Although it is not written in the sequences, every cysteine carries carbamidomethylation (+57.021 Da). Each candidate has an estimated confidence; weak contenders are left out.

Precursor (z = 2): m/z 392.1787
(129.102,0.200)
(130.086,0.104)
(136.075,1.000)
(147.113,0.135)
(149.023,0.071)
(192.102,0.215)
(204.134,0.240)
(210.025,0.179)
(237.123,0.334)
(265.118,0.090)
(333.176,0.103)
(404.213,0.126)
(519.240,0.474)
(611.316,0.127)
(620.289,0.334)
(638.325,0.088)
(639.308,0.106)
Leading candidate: YTDAEGK
Estimated confidence: almost certain
Alternative assignments: none in contention
PTMs: none | Theoretical neutral mass: 782.3446 Da | Precursor error: -2.3 ppm | Bond coverage: 6 of 6 | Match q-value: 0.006 | Stretches of unproven order: none
Peak assignments:
129.10,y(1)-H2O
130.09,y(1)-NH3
136.08,immonium Y
147.11,y(1)
204.13,y(2)
237.12,a(2)
265.12,b(2)
333.18,y(3)
404.21,y(4)
519.24,y(5)
620.29,y(6)

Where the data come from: Recorded for this sample: material: biological traces on historical clothing; extract: SDS-PAGE single band, trypsin digest. Proteins were cut into peptides with trypsin. What were the spectra measured on? Orbitrap Astral.